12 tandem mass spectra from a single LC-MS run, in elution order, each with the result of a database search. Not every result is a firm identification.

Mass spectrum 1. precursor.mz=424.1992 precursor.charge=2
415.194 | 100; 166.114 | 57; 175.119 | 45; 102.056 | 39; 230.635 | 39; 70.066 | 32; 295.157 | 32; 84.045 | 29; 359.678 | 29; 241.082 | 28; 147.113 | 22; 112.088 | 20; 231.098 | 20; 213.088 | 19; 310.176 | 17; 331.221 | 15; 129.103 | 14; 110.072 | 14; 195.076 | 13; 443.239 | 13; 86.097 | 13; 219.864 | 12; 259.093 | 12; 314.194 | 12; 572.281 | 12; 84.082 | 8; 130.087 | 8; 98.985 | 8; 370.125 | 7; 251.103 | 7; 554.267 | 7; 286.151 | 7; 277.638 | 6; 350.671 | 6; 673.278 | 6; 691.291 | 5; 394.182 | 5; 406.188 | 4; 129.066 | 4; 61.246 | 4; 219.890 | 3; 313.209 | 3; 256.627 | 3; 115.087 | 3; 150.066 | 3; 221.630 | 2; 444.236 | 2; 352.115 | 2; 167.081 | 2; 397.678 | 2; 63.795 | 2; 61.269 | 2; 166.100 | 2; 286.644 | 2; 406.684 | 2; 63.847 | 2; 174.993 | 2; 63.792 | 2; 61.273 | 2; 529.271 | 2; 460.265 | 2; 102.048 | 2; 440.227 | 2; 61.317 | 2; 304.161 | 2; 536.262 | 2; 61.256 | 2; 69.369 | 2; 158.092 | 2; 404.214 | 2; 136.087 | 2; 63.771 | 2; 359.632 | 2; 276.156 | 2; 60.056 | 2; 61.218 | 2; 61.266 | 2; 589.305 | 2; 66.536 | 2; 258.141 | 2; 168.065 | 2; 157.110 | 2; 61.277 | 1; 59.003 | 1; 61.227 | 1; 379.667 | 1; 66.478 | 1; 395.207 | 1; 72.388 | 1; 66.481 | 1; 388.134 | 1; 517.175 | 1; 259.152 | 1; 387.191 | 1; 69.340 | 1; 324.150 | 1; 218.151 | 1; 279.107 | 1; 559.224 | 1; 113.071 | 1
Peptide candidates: unidentified

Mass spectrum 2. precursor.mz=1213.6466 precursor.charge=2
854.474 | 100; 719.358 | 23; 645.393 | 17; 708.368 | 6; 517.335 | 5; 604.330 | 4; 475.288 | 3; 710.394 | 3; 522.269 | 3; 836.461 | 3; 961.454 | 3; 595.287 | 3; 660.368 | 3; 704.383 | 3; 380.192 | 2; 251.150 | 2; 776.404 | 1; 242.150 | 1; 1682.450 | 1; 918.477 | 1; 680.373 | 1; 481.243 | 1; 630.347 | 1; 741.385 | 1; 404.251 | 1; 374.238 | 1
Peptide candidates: unknown

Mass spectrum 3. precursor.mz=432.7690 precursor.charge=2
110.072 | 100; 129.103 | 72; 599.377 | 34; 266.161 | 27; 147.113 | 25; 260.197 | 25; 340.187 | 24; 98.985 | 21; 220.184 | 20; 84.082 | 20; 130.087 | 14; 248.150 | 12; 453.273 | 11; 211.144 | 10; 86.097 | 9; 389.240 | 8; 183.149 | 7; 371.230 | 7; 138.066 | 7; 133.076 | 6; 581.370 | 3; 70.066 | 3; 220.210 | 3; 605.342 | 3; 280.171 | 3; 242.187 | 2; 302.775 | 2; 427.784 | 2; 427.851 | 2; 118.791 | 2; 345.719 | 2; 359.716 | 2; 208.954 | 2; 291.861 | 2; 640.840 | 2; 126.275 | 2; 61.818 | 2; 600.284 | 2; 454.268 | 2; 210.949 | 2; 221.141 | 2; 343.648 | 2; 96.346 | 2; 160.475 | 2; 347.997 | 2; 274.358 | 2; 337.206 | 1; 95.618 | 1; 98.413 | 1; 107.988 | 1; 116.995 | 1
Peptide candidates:
1. HKPIELK (0.40)
Fragment assignments: [(70.066, "imm(P)"), (84.082, "imm(K-NH3)"), (86.097, "imm(L/I)"), (110.072, "imm(H)"), (129.103, "y1-H2O"), (130.087, "y1-NH3"), (147.113, "y1"), (183.149, "int(PI-CO)"), (211.144, "int(PI)"), (242.187, "y2-H2O"), (248.150, "b2-H2O"), (260.197, "y2"), (266.161, "b2"), (340.187, "int(PIE)"), (359.716, "b6^2+"), (371.230, "y3-H2O"), (389.240, "y3"), (453.273, "int(PIEL)"), (581.370, "y5-H2O"), (599.377, "y5"), (605.342, "b5")]

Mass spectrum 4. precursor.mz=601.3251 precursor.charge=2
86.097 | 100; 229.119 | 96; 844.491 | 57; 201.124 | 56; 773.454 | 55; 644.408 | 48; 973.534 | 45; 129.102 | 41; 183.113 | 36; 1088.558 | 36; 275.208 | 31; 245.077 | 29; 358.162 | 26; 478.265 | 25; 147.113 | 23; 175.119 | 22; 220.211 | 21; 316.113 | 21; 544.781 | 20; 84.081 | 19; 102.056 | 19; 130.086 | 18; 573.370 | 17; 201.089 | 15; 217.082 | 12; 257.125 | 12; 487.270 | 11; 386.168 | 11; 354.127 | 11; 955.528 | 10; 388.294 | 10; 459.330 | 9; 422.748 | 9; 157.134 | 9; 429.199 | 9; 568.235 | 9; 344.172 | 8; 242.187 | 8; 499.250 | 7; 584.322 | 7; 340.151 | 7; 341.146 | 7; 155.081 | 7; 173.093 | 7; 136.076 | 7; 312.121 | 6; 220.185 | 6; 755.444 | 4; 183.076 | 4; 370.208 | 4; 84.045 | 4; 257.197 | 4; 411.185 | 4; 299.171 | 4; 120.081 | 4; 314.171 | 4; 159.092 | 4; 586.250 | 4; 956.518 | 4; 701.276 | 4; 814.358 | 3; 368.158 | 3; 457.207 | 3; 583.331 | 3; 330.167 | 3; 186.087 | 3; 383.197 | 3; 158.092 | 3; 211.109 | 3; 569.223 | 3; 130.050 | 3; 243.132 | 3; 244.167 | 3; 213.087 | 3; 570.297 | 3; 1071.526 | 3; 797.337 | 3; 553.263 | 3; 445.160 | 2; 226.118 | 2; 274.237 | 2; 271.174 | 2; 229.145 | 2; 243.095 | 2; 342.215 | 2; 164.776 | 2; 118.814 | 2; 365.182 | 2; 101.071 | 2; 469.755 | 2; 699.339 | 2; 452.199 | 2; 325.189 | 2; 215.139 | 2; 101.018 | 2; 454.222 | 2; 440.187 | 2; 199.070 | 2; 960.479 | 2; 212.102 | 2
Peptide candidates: unknown

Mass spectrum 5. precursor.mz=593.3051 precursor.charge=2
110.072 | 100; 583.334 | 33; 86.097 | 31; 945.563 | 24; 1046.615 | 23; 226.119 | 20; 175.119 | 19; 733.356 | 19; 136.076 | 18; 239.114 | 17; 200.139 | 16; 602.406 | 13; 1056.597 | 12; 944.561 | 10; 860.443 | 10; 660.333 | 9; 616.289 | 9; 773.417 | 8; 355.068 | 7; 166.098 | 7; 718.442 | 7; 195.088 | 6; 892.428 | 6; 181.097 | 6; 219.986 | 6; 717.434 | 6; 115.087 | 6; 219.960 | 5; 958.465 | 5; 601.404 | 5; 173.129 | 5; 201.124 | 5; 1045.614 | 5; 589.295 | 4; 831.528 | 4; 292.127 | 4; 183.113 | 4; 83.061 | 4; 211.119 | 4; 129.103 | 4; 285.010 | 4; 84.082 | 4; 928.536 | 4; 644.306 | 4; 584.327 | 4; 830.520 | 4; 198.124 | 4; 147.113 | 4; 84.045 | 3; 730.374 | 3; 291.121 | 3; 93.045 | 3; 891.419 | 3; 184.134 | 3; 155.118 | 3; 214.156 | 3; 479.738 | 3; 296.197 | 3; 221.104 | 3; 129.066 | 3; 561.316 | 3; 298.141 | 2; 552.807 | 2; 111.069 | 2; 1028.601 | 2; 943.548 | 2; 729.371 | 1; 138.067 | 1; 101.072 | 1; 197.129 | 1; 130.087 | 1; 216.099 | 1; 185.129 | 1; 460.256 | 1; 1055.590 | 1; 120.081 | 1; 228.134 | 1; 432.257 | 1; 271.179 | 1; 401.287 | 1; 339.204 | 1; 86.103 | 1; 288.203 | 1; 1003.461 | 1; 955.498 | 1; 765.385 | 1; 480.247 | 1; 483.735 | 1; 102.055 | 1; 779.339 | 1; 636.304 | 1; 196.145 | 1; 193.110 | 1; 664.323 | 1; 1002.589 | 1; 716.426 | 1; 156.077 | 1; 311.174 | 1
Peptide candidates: no confident match

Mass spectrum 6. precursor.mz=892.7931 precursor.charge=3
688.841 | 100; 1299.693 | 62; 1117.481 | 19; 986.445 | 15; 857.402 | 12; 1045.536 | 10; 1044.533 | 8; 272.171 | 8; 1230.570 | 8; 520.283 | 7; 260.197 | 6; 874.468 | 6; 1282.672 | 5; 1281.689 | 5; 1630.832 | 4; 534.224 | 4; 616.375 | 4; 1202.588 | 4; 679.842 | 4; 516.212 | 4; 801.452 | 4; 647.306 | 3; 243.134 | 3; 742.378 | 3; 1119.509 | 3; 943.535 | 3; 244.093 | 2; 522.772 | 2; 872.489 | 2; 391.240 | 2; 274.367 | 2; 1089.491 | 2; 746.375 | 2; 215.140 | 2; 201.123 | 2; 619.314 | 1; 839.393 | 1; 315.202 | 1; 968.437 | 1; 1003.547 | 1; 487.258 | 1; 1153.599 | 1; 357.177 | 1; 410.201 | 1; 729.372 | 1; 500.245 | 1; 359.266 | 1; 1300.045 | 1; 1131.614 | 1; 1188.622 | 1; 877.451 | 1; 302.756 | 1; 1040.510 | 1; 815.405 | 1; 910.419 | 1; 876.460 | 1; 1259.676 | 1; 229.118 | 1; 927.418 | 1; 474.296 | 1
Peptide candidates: unidentified

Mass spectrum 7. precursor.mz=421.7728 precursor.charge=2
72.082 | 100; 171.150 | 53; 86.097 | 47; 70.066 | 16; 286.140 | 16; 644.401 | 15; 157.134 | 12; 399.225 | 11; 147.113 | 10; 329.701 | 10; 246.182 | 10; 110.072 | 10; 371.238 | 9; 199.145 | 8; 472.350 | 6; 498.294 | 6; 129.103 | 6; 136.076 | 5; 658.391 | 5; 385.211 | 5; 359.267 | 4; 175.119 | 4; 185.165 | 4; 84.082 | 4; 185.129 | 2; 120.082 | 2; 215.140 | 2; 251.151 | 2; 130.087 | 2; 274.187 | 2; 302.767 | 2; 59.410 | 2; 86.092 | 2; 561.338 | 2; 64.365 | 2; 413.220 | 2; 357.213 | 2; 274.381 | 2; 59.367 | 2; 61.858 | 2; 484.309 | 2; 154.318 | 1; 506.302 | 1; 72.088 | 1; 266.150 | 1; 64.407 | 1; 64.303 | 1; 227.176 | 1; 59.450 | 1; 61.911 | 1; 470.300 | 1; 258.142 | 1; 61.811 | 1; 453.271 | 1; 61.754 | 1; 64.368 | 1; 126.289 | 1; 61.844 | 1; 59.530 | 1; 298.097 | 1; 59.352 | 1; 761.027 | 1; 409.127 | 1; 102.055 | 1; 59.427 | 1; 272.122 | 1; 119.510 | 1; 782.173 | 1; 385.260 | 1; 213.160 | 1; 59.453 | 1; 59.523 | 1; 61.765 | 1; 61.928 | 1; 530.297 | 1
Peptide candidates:
1. VVGDLLVK (0.65)
Fragment assignments: [(72.082, "imm(V)"), (84.082, "imm(K-NH3)"), (86.097, "imm(L/I)"), (129.103, "y1-H2O"), (130.087, "y1-NH3"), (147.113, "y1"), (171.150, "a2"), (185.165, "int(LV-CO)"), (199.145, "b2"), (213.160, "int(LV)"), (227.176, "int(LL)"), (246.182, "y2"), (286.140, "int(GDL)"), (359.267, "y3"), (385.211, "int(VGDL)"), (399.225, "int(GDLL)"), (472.350, "y4"), (644.401, "y6")]

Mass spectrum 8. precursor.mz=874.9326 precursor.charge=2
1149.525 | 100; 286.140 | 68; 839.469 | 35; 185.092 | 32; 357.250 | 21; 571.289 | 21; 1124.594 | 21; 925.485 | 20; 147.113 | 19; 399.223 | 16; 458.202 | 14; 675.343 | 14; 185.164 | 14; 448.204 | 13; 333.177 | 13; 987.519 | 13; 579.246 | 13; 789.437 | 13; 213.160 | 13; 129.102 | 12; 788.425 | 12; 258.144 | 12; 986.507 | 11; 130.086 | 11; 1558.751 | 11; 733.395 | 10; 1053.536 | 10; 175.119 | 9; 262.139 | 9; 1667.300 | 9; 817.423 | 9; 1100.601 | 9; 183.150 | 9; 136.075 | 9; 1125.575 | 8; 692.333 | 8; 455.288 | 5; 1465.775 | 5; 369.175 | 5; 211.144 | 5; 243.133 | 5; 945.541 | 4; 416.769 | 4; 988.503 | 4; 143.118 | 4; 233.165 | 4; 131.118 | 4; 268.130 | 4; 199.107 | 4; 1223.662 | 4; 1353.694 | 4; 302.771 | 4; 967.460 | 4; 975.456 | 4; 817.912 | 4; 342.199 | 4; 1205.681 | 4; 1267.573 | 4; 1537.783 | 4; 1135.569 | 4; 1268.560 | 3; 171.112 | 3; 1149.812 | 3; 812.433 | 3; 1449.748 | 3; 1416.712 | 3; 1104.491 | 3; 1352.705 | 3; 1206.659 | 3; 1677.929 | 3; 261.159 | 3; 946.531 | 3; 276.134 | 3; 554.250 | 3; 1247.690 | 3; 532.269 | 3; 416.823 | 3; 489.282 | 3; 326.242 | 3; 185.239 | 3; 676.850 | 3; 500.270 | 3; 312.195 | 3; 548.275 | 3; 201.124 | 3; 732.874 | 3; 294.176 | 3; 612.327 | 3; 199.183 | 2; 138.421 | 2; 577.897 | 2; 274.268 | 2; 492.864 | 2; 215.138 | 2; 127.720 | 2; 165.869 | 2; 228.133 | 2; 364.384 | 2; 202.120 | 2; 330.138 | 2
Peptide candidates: no peptide assigned

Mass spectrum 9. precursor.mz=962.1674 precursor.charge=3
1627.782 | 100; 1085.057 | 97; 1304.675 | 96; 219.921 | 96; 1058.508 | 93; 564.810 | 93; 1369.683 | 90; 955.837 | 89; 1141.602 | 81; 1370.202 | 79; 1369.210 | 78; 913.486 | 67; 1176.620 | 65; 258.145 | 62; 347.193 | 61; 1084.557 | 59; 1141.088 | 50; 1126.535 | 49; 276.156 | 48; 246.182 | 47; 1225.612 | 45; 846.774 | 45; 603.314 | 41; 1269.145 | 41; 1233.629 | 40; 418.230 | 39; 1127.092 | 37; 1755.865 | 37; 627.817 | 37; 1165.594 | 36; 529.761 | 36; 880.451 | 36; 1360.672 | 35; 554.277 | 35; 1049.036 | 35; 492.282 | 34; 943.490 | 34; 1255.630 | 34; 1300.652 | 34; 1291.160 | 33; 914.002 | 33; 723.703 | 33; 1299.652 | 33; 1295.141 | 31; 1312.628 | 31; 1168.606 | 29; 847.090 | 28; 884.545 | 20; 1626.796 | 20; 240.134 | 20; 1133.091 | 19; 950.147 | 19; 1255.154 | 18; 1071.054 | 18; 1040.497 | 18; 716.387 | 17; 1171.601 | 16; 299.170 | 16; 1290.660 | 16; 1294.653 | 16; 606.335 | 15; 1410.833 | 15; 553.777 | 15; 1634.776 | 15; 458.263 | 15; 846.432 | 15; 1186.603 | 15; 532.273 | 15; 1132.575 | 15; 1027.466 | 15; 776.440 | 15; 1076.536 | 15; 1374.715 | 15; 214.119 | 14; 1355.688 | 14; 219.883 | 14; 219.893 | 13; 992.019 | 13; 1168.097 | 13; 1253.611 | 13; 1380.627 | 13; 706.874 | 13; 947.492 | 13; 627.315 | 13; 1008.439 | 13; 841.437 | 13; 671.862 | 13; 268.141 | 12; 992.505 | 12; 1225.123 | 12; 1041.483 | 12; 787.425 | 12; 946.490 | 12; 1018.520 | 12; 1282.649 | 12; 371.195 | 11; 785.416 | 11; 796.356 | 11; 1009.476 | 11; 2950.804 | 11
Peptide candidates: none found

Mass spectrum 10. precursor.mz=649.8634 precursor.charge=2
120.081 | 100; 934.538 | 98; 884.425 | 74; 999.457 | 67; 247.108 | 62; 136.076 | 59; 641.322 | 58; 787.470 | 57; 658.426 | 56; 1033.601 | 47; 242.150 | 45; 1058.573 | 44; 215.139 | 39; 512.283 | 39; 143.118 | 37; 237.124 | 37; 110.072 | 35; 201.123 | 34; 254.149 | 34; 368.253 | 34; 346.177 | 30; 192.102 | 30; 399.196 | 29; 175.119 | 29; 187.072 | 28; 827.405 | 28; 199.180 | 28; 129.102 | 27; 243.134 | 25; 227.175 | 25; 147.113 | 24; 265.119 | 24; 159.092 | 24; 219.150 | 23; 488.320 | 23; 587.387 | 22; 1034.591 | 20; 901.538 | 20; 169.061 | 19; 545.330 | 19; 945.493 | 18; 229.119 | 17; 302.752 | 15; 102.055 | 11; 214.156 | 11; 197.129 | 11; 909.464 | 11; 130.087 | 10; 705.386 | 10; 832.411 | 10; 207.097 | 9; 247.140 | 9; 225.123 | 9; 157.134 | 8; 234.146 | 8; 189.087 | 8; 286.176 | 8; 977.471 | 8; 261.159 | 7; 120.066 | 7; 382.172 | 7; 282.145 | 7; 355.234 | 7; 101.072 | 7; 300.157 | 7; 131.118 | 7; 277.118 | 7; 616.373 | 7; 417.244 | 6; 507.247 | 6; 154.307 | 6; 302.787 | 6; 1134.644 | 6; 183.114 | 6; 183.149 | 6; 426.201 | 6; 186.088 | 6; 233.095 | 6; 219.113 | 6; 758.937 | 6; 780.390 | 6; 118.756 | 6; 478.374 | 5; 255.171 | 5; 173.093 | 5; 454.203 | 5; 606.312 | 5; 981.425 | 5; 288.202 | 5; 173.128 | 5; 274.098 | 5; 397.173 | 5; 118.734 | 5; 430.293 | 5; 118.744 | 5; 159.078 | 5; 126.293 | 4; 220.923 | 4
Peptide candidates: unknown

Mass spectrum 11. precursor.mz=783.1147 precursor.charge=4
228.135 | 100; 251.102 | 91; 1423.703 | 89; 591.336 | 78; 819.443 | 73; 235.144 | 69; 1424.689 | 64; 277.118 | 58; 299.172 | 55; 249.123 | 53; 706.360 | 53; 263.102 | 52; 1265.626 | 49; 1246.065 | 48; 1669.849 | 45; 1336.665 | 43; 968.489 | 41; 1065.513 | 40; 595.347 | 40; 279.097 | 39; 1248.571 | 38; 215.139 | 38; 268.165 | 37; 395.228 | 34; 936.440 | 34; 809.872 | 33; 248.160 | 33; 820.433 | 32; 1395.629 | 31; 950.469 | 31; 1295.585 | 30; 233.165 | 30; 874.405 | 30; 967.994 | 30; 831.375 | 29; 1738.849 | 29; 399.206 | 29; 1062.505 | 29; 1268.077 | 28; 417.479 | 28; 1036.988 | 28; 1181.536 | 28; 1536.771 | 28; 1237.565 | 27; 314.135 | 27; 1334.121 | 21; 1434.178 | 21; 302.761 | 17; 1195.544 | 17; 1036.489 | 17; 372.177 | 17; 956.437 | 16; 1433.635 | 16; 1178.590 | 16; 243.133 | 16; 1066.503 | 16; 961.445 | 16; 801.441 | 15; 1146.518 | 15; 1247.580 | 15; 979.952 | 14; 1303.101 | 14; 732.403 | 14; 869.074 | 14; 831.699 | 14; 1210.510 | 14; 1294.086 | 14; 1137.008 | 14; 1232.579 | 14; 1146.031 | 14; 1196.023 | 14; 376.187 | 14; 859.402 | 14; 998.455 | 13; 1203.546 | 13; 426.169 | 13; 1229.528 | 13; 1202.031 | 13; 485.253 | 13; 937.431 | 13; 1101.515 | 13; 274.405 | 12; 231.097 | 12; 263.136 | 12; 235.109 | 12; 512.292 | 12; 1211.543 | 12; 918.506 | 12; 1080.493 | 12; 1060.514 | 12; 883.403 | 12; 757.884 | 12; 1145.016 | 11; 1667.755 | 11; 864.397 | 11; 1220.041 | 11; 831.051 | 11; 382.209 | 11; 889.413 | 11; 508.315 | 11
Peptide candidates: unknown

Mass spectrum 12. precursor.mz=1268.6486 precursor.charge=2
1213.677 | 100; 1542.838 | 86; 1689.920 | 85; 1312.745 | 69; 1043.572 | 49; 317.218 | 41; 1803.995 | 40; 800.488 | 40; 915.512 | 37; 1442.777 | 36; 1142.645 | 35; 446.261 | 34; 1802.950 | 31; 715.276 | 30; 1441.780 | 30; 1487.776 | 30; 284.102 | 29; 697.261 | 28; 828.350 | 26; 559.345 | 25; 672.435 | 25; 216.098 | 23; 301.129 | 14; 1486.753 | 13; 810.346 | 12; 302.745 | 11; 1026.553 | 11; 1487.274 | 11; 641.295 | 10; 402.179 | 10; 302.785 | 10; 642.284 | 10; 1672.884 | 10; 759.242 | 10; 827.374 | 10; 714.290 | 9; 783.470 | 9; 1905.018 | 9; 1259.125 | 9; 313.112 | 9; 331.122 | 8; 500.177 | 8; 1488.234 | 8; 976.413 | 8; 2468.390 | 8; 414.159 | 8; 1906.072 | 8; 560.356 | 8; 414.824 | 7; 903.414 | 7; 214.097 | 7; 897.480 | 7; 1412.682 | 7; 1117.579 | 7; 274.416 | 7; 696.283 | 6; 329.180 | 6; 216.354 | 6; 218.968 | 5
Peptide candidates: unknown
Seems to contain ions of: WNTDNTLFTEVAVQDQLLEGLK (2+, m/z 1267.65): b2 301.129, y3 317.218, b3 402.179, y4 446.261, y5 559.345, y7 800.488, y8 915.512, y9 1043.572, y10 1142.645, y11 1213.677, y12 1312.745, y14 1542.838

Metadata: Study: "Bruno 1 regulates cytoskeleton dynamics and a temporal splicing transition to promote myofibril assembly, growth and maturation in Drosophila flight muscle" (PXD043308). Sample origin: Drosophila melanogaster. Proteolysis was carried out with trypsin. Spectra from Q Exactive HF, fragmentation method HCD.